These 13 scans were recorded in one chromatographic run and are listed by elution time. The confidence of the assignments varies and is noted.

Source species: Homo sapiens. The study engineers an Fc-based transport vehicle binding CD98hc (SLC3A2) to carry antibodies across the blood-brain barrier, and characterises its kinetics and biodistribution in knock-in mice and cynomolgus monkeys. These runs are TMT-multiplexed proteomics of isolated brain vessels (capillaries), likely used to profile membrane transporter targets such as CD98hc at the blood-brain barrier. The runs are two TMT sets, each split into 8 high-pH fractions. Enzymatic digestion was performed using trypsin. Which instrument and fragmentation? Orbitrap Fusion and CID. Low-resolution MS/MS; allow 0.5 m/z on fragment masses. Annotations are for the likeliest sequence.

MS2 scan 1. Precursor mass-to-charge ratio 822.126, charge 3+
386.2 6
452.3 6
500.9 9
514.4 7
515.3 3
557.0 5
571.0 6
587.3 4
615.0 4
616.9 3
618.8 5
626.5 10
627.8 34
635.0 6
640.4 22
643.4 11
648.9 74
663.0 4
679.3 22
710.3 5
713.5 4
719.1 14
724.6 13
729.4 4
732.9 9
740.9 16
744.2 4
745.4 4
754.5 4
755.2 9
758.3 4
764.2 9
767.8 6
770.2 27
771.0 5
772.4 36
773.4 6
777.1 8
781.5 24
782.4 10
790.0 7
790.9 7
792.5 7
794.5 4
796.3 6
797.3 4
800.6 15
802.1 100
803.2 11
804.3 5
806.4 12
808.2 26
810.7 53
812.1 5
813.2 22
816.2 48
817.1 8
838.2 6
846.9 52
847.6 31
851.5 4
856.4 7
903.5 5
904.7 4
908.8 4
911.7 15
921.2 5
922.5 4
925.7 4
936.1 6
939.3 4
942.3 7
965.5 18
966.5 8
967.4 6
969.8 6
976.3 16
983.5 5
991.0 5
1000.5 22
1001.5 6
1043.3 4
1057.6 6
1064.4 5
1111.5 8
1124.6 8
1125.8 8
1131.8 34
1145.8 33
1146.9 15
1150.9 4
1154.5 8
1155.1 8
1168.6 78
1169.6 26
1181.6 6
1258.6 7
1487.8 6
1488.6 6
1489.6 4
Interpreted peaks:
| m/z | ion |
|---|---|
| 806.4 | y8 |
| 903.5 | y9 |
| 1000.5 | y10 |
| 500.9 | y10(2+) |
| 1168.6 | y12 |
| 663.0 | y13(2+) |
| 846.9 | y17(2+) |
| 911.7 | y18(2+) |
| 976.3 | y19(2+) |
| 514.4 | b2 |
| 643.4 | b3 |
| 772.4 | b4 |
| 648.9 | b9(2+) |
| 732.9 | b11(2+) |
| 781.5 | b12(2+) |
| 1145.8 | b20(2+) |
| 764.2 | b20(3+) |
| 922.5 | b6-H2O |
| 816.2 | prec-H2O(3+) |
| 773.4 | b4 isotope |
| 904.7 | y9 isotope |
| 1001.5 | y10 isotope |
| 1169.6 | y12 isotope |
Interpretation: K(+229.16)REEAPSLRPAPPPISGGGYR
ID confidence: 85%
Runners-up: (+229.16)-KREEAPSLRPAPPPISGGGYR (5%)
Modifications: a TMT 6/10/11-plex tag on K1; Formula: C106[13C]4H179N32[15N]O31; Measured neutral mass: 2463.356 Da

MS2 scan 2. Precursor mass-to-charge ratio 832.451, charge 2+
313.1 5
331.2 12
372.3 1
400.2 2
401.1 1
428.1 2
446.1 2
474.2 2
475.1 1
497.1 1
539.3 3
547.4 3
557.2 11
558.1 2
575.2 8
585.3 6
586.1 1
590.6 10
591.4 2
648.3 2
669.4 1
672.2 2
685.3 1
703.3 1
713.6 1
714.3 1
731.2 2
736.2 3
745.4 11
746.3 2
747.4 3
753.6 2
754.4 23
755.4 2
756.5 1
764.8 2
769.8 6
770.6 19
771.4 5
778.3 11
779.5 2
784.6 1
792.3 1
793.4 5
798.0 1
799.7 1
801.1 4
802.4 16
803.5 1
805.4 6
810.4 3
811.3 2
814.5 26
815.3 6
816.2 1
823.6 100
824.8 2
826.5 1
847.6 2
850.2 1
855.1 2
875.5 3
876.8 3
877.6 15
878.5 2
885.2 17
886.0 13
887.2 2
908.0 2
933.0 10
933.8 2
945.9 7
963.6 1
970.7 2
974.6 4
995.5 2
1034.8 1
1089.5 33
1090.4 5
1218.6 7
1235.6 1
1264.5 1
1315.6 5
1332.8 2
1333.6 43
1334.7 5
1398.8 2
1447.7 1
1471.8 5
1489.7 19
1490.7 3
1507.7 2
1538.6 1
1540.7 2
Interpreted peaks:
| m/z | ion |
|---|---|
| 331.2 | y2 |
| 575.2 | y4 |
| 400.2 | b2 |
| 547.4 | b3 |
| 648.3 | b4 |
| 747.4 | b5 |
| 875.5 | b6 |
| 974.6 | b7 |
| 1089.5 | b8 |
| 1218.6 | b9 |
| 1333.6 | b10 |
| 1489.7 | b11 |
| 745.4 | b11(2+) |
| 313.1 | y2-H2O |
| 557.2 | y4-H2O |
| 1315.6 | b10-H2O |
| 1471.8 | b11-H2O |
| 847.6 | a6 |
| 823.6 | prec-H2O(2+) |
| 558.1 | y4-H2O isotope |
| 1090.4 | b8 isotope |
| 1334.7 | b10 isotope |
| 1490.7 | b11 isotope |
Interpretation: (+229.16)-GIFTVQVDEN(+0.98)RR
ID confidence: 98%
Runners-up: n/a
Modifications: a TMT 6/10/11-plex tag on the N-terminus and deamidation on N10; Formula: C69[13C]4H119N20[15N]O23; Measured neutral mass: 1662.887 Da

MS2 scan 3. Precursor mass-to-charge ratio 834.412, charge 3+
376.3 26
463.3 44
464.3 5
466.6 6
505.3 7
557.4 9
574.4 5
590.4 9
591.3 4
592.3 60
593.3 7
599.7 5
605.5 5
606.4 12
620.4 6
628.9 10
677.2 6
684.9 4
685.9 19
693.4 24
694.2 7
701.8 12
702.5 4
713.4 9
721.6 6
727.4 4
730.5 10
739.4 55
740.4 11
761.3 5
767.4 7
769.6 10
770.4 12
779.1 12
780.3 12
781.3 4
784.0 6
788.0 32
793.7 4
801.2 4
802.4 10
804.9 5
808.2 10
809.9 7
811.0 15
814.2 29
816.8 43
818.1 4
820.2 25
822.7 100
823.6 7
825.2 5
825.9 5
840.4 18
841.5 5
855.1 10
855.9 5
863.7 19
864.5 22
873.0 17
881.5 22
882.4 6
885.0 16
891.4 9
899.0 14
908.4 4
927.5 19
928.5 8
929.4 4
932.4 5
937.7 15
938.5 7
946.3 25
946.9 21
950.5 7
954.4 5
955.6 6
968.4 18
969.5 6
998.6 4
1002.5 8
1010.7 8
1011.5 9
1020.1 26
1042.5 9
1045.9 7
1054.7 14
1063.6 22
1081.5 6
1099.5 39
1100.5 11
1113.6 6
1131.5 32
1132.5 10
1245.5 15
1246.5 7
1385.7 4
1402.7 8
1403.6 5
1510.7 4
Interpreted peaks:
| m/z | ion |
|---|---|
| 376.3 | y1 |
| 463.3 | y2 |
| 592.3 | y3 |
| 739.4 | y4 |
| 840.4 | y5 |
| 927.5 | y6 |
| 1042.5 | y7 |
| 1099.5 | y8 |
| 628.9 | y9(2+) |
| 685.9 | y10(2+) |
| 767.4 | y11(2+) |
| 811.0 | y12(2+) |
| 505.3 | b2 |
| 606.4 | b3 |
| 693.4 | b4 |
| 780.3 | b5 |
| 881.5 | b6 |
| 968.4 | b7 |
| 1131.5 | b8 |
| 1245.5 | b9 |
| 1402.7 | b10 |
| 701.8 | b10(2+) |
| 730.5 | b11(2+) |
| 788.0 | b12(2+) |
| 955.6 | b15(2+) |
| 1020.1 | b16(2+) |
| 574.4 | y3-H2O |
| 1081.5 | y8-H2O |
| 864.5 | b6-NH3 |
| 950.5 | b7-H2O |
| 1113.6 | b8-H2O |
| 779.1 | b12-H2O(2+) |
| 873.0 | b14-H2O(2+) |
| 1054.7 | b17-H2O(2+) |
| 1063.6 | b17(2+) or y17-H2O(2+) |
| 593.3 | y3 isotope |
| 694.2 | b4 isotope |
| 740.4 | y4 isotope |
| 781.3 | b5 isotope |
| 841.5 | y5 isotope |
| 882.4 | b6 isotope |
| 928.5 | y6 isotope |
| 969.5 | b7 isotope |
| 1100.5 | y8 isotope |
| 1132.5 | b8 isotope |
| 1246.5 | b9 isotope |
| 1403.6 | b10 isotope |
Interpretation: (+229.16)-QFTSSTSYNR(+0.98)GDSTFESK(+229.16)
ID confidence: 85%
Runners-up: something unlisted (15%)
Modifications: a TMT 6/10/11-plex tag on the N-terminus, citrullination on R10 and a TMT 6/10/11-plex tag on K18; Formula: C102[13C]8H167N25[15N]2O39; Measured neutral mass: 2500.214 Da

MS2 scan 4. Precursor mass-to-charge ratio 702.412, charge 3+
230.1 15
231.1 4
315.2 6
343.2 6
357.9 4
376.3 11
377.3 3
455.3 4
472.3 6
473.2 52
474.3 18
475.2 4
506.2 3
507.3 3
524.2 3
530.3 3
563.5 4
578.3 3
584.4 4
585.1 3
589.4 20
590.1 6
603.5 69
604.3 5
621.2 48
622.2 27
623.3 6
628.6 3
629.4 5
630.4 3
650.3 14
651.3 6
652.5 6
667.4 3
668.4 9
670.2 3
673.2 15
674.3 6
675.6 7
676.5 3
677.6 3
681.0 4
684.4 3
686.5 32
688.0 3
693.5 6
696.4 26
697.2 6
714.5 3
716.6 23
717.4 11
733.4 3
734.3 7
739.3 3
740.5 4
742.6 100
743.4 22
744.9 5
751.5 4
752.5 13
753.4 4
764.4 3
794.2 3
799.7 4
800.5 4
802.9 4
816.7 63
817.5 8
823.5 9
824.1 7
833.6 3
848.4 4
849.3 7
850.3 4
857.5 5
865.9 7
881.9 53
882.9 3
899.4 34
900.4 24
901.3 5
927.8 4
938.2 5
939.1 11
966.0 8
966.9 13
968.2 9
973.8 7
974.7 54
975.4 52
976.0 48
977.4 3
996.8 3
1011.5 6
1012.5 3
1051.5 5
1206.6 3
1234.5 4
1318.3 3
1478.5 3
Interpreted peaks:
| m/z | ion |
|---|---|
| 376.3 | y1 |
| 473.2 | y2 |
| 673.2 | y4 |
| 899.4 | y6 |
| 686.5 | y8(2+) |
| 742.6 | y9(2+) |
| 800.5 | y10(2+) |
| 881.9 | y11(2+) |
| 343.2 | b1 |
| 506.2 | b2 |
| 621.2 | b3 |
| 734.3 | b4 |
| 849.3 | b5 |
| 1206.6 | b6 |
| 603.5 | b6(2+) |
| 652.5 | b7(2+) |
| 716.6 | b8(2+) |
| 752.5 | b9(2+) |
| 816.7 | b10(2+) |
| 315.2 | a1 |
| 696.4 | prec-H2O(3+) |
| 377.3 | y1 isotope |
| 474.3 | y2 isotope |
| 674.3 | y4 isotope |
| 850.3 | b5 isotope |
| 900.4 | y6 isotope |
Interpretation: (+229.16)-IYDLN(+0.98)K(+229.16)PEAEPK(+229.16)
ID confidence: 80%
Runners-up: something unlisted (20%)
Measured neutral mass: 2104.214 Da

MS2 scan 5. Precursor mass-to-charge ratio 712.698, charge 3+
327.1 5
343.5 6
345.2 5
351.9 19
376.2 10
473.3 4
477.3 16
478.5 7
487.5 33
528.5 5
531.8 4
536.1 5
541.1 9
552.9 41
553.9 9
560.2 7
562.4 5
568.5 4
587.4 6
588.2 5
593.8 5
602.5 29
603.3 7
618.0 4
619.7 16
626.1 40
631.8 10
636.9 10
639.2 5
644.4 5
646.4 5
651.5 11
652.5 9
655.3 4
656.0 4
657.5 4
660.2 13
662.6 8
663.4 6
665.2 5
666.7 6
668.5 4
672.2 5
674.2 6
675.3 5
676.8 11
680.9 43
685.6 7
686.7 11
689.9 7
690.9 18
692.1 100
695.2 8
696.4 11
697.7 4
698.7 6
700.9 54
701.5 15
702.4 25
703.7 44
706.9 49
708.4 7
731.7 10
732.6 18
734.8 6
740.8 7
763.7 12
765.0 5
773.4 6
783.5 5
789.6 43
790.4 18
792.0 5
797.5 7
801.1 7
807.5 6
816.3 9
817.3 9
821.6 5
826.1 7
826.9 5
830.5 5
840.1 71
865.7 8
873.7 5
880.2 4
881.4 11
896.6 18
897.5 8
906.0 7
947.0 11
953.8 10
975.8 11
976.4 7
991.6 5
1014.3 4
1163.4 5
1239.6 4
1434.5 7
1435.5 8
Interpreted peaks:
| m/z | ion |
|---|---|
| 376.2 | y1 |
| 477.3 | y2 |
| 702.4 | y4 |
| 351.9 | y4(2+) |
| 487.5 | y6(2+) |
| 552.9 | y7(2+) |
| 602.5 | y8(2+) |
| 731.7 | y10(2+) |
| 789.6 | y11(2+) |
| 840.1 | y12(2+) |
| 896.6 | y13(2+) |
| 947.0 | y14(2+) |
| 631.8 | y14(3+) |
| 975.8 | y15(2+) |
| 345.2 | b3 |
| 674.2 | b6 |
| 1163.4 | b10 |
| 660.2 | b11(2+) |
| 1434.5 | b12 |
| 830.5 | b14(2+) |
| 587.4 | y3-H2O |
| 327.1 | b3-H2O |
| 816.3 | b7-H2O |
| 651.5 | b11-H2O(2+) |
| 706.9 | prec-H2O(3+) |
Interpretation: WGTLTDC(+57.02)VVMRDPQTK(+229.16)
ID confidence: 99%
Runners-up: n/a
Modifications: carbamidomethylation on C7 and a TMT 6/10/11-plex tag on K16; Formula: C89[13C]4H151N24[15N]O28S2; Measured neutral mass: 2135.072 Da

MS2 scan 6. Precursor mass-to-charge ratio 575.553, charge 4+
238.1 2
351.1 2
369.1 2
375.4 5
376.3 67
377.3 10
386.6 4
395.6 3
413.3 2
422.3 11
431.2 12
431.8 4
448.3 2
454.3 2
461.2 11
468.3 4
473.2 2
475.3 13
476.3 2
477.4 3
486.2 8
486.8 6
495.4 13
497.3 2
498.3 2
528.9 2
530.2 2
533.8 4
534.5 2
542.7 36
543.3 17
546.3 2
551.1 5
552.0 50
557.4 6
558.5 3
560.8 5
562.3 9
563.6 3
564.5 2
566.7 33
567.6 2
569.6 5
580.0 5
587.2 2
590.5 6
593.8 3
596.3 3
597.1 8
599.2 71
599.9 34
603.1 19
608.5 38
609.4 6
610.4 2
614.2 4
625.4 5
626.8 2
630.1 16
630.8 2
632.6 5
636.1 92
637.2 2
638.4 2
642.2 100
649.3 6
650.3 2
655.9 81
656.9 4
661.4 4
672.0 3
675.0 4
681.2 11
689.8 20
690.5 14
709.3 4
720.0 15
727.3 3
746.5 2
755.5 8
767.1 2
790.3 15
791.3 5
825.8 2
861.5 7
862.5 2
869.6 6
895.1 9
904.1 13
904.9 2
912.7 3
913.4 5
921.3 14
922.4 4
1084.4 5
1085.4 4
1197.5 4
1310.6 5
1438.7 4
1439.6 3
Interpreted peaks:
| m/z | ion |
|---|---|
| 376.3 | y1 |
| 475.3 | y2 |
| 562.3 | y3 |
| 649.3 | y4 |
| 861.5 | y6 |
| 431.2 | y6(2+) |
| 495.4 | y7(2+) |
| 552.0 | y8(2+) |
| 608.5 | y9(2+) |
| 689.8 | y10(2+) |
| 755.5 | y11(2+) |
| 473.2 | b3 |
| 661.4 | b5 |
| 790.3 | b6 |
| 921.3 | b7 |
| 461.2 | b7(2+) |
| 1084.4 | b8 |
| 542.7 | b8(2+) |
| 1197.5 | b9 |
| 599.2 | b9(2+) |
| 1310.6 | b10 |
| 655.9 | b10(2+) |
| 1438.7 | b11 |
| 720.0 | b11(2+) |
| 869.6 | b14(2+) |
| 681.2 | y10-H2O(2+) |
| 904.1 | b15-H2O(2+) |
| 377.3 | y1 isotope |
| 476.3 | y2 isotope |
| 650.3 | y4 isotope |
| 791.3 | b6 isotope |
| 862.5 | y6 isotope |
| 922.4 | b7 isotope |
| 1085.4 | b8 isotope |
| 1439.6 | b11 isotope |
Interpretation: (+229.16)-GGETSEMYLIQPDSSVK(+229.16)
ID confidence: 99%
Runners-up: n/a
Modifications: a TMT 6/10/11-plex tag on the N-terminus and a TMT 6/10/11-plex tag on K17; Formula: C94[13C]8H165N21[15N]2O34S; Measured neutral mass: 2298.183 Da

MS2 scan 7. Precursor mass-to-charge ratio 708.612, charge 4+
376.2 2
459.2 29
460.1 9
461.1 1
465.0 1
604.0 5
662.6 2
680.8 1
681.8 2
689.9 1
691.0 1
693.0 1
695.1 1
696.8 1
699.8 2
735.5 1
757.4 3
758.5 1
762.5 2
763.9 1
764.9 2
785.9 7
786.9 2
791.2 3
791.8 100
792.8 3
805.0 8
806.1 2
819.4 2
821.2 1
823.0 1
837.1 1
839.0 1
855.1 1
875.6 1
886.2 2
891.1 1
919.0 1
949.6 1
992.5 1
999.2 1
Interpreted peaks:
| m/z | ion |
|---|---|
| 791.8 | y17(3+) |
| 459.2 | b2 |
| 460.1 | b2 isotope |
Interpretation: (+229.16)-NDPHLC(+57.02)DFIETHYLNEQVK(+229.16) picked at isotope +1
ID confidence: 85%
Runners-up: something unlisted (15%)
Modifications: a TMT 6/10/11-plex tag on the N-terminus, carbamidomethylation on C6 and a TMT 6/10/11-plex tag on K19; Formula: C120[13C]8H194N30[15N]2O38S; Measured neutral mass: 2830.419 Da (M+1 peak)

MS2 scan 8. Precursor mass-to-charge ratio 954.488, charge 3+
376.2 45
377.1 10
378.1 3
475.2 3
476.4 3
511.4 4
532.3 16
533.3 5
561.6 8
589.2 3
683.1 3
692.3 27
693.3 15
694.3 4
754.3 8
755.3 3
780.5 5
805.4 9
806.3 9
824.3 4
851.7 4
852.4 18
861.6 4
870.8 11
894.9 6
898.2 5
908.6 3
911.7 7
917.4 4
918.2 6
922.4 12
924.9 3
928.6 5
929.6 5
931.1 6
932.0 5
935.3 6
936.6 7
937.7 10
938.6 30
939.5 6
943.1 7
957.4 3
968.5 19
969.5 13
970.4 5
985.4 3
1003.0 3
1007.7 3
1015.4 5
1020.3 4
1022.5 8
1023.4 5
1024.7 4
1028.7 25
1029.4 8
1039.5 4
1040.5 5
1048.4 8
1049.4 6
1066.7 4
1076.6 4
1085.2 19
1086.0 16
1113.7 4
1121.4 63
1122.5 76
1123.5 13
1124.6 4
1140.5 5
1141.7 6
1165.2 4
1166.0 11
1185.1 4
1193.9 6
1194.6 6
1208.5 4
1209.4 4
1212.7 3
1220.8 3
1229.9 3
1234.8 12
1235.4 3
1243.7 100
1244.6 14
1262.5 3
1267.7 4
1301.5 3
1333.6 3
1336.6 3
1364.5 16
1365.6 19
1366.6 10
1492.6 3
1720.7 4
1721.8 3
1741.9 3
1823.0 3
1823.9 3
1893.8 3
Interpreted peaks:
| m/z | ion |
|---|---|
| 376.2 | y1 |
| 532.3 | y3 |
| 692.3 | y4 |
| 805.4 | y5 |
| 968.5 | y6 |
| 1039.5 | y7 |
| 870.8 | y15(2+) |
| 824.3 | b5 |
| 1122.5 | b8 |
| 1492.6 | b12 |
| 1893.8 | b17 |
| 1028.7 | b18(2+) |
| 1166.0 | b20(2+) |
| 1243.7 | b22(2+) |
| 1022.5 | y7-NH3 |
| 852.4 | b15-H2O(2+) |
| 938.6 | b17-H2O(2+) |
| 1234.8 | b22-H2O(2+) |
| 377.1 | y1 isotope |
| 533.3 | y3 isotope |
| 969.5 | y6 isotope |
| 1123.5 | b8 isotope |
Interpretation: (+229.16)-TYN(+0.98)TNAQVPDSAGTATAYLC(+57.02)GVK(+229.16)
ID confidence: 45%
Runners-up: (+229.16)-TYNTN(+0.98)AQVPDSAGTATAYLC(+57.02)GVK(+229.16) (25%); (+229.16)-TYNTNAQ(+0.98)VPDSAGTATAYLC(+57.02)GVK(+229.16) (5%); something unlisted (25%)
Measured neutral mass: 2860.442 Da

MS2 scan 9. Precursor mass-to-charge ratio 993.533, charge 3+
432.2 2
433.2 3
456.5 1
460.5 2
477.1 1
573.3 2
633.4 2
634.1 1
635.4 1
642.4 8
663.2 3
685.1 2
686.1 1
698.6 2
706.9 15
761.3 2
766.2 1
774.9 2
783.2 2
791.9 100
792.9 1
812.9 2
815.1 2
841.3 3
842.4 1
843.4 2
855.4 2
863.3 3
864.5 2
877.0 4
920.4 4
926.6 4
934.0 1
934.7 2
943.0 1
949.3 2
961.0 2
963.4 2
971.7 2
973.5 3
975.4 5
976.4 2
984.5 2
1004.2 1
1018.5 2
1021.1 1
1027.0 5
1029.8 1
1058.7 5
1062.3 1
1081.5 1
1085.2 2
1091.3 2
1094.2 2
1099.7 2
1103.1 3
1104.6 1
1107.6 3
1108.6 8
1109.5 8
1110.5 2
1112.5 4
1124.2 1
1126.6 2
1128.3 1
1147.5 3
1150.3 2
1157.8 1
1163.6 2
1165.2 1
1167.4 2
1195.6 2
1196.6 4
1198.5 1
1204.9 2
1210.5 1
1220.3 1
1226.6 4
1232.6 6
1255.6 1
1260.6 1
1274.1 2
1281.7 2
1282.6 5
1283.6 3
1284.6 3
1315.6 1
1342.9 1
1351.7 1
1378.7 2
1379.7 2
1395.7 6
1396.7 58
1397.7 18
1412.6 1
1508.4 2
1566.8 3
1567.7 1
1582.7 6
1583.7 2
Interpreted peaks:
| m/z | ion |
|---|---|
| 433.2 | y2 |
| 863.3 | y6 |
| 432.2 | y6(2+) |
| 920.4 | y7 |
| 573.3 | y9(2+) |
| 706.9 | y12(2+) |
| 1582.7 | y14 |
| 791.9 | y14(2+) |
| 877.0 | y16(2+) |
| 1027.0 | y19(2+) |
| 1147.5 | y22(2+) |
| 1232.6 | y24(2+) |
| 926.6 | b8 |
| 1112.5 | b10 |
| 1226.6 | b11 |
| 642.4 | b12(2+) |
| 1396.7 | b13 |
| 1566.8 | b15 |
| 1058.7 | b21(2+) |
| 1395.7 | y12-NH3 |
| 1379.7 | b13-NH3 |
| 774.9 | b15-H2O(2+) |
| 1397.7 | b13 isotope |
| 1567.7 | b15 isotope |
| 1583.7 | y14 isotope |
Interpretation: (+229.16)-GDIGIGIAGENGLP(+15.99)GPP(+15.99)GPQGPP(+15.99)GYGK(+229.16)
ID confidence: 35%
Runners-up: something unlisted (65%)
Measured neutral mass: 2977.577 Da

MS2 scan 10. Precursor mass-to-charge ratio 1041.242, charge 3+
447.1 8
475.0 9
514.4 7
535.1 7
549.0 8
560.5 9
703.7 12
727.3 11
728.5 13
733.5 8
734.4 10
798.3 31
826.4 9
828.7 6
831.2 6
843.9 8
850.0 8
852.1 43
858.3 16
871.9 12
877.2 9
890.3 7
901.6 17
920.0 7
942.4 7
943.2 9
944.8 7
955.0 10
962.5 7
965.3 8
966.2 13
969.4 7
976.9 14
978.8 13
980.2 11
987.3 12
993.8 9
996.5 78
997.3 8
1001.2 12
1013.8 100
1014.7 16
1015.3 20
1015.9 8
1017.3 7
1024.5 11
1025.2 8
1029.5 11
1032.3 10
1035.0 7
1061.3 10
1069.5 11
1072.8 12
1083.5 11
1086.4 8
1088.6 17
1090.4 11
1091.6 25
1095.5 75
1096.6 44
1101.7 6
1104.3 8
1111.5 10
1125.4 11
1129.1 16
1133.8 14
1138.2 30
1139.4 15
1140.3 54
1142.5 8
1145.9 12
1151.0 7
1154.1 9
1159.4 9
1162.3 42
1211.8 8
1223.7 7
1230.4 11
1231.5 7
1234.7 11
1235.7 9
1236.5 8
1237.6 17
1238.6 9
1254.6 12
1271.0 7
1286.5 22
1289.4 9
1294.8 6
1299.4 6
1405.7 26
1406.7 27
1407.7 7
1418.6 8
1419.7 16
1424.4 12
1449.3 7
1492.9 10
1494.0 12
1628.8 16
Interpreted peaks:
| m/z | ion |
|---|---|
| 1069.5 | y11 |
| 1237.6 | y13 |
| 1405.7 | y15 |
| 852.1 | y18(2+) |
| 1013.8 | y21(2+) |
| 1162.3 | y24(2+) |
| 727.3 | b7 |
| 798.3 | b8 |
| 1095.5 | b11 |
| 1418.6 | b14 |
| 1628.8 | b16 |
| 858.3 | b17(2+) |
| 942.4 | b19(2+) |
| 1101.7 | b23-H2O(2+) |
| 1035.0 | prec-H2O(3+) |
| 1096.6 | b11 isotope |
| 1238.6 | y13 isotope |
| 1406.7 | y15 isotope |
Interpretation: (+229.16)-AAAAAAAAPAEPPEPLSPAPAPAPAPPGPLPR picked at isotope +1
ID confidence: 90%
Runners-up: n/a
Modifications: a TMT 6/10/11-plex tag on the N-terminus; Formula: C140[13C]4H227N36[15N]O40; Measured neutral mass: 3120.704 Da (M+1 peak)

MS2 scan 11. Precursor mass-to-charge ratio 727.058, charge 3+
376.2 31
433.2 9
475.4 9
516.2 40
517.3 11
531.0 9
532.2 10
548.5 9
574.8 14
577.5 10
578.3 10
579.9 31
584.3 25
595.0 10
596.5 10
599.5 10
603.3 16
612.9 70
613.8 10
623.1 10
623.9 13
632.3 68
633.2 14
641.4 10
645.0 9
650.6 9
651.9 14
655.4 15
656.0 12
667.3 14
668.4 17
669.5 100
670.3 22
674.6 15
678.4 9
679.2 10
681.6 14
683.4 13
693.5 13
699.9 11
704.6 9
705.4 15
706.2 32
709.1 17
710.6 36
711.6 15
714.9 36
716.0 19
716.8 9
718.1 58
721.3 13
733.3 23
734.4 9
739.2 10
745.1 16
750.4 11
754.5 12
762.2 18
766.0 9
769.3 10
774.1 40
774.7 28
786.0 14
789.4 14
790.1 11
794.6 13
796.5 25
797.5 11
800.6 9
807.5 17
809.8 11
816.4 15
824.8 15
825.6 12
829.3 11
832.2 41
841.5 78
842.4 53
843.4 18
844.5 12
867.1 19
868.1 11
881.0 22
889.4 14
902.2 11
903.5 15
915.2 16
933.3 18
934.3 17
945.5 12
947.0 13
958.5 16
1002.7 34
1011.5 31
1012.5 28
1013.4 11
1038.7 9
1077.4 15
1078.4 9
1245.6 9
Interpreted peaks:
| m/z | ion |
|---|---|
| 516.2 | y4 |
| 841.5 | y7 |
| 1011.5 | y9 |
| 574.8 | y10(2+) |
| 1245.6 | y11 |
| 774.1 | y14(2+) |
| 632.3 | b4 |
| 933.3 | b7 |
| 584.3 | b9(2+) |
| 612.9 | b10(2+) |
| 669.5 | b11(2+) |
| 718.1 | b12(2+) |
| 832.2 | b14(2+) |
| 1002.7 | b17(2+) |
| 633.2 | b4 isotope |
| 842.4 | y7 isotope |
Interpretation: (+229.16)-GTEDITSPHGIPLDLLDR picked at isotope +1
ID confidence: 90%
Runners-up: n/a
Modifications: a TMT 6/10/11-plex tag on the N-terminus; Formula: C92[13C]4H157N24[15N]O32; Measured neutral mass: 2178.152 Da (M+1 peak)

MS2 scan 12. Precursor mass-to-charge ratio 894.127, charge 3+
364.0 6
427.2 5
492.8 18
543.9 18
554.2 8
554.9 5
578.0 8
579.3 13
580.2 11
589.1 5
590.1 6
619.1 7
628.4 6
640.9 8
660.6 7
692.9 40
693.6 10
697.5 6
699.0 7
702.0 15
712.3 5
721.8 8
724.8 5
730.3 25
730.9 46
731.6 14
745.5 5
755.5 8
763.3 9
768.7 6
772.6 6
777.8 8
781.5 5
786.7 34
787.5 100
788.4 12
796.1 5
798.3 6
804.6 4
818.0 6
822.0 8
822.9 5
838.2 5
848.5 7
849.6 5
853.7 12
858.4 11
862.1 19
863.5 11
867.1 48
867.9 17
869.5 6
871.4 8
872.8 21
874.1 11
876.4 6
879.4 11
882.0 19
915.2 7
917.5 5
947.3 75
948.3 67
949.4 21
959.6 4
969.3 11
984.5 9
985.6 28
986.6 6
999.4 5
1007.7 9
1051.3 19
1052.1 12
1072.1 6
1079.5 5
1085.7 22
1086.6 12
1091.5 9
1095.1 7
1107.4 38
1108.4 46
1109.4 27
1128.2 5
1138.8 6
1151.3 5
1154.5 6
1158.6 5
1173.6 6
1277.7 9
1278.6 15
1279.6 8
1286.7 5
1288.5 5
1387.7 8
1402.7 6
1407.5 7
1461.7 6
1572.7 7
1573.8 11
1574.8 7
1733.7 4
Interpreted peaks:
| m/z | ion |
|---|---|
| 579.3 | y5 |
| 763.3 | y7 |
| 947.3 | y9 |
| 1107.4 | y10 |
| 554.2 | y10(2+) |
| 1277.7 | y12 |
| 848.5 | y16(2+) |
| 871.4 | b6 |
| 984.5 | b7 |
| 1085.7 | b8 |
| 1402.7 | b11 |
| 702.0 | b11(2+) |
| 1572.7 | b13 |
| 786.7 | b13(2+) |
| 867.1 | b14(2+) |
| 1051.3 | b18(2+) |
| 692.9 | b11-H2O(2+) |
| 985.6 | b17-H2O(2+) |
| 730.3 | b12(2+) or a5 |
| 1086.6 | b8 isotope |
Interpretation: (+229.16)-AIQESLLTSTEGLC(+57.02)PSALSETSR picked at isotope +1
ID confidence: 50%
Runners-up: (+229.16)-AIQ(+0.98)ESLLTSTEGLC(+57.02)PSALSETSR (20%); something unlisted (30%)
Measured neutral mass: 2679.359 Da (M+1 peak)

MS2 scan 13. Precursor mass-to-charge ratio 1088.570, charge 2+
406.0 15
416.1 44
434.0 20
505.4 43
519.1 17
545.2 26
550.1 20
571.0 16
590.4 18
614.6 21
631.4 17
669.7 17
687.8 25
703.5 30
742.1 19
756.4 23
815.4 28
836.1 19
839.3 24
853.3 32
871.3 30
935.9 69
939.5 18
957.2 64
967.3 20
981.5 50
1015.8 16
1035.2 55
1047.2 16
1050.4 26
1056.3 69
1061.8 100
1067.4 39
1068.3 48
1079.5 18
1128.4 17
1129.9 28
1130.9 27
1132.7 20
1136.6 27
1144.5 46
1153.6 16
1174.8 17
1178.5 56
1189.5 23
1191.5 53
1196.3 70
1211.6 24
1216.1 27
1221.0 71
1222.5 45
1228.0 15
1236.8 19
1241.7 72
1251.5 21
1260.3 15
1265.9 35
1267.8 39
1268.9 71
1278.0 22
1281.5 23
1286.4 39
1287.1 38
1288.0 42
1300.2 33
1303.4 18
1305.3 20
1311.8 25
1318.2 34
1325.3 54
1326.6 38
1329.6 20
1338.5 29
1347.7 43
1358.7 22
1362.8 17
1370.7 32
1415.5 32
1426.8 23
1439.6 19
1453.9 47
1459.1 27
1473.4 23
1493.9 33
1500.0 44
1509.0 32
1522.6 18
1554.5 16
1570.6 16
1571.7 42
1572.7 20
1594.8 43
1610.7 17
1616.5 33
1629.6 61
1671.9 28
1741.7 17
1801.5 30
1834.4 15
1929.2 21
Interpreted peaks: no ion series assigned
Interpretation: none found
Measured neutral mass: 2175.125 Da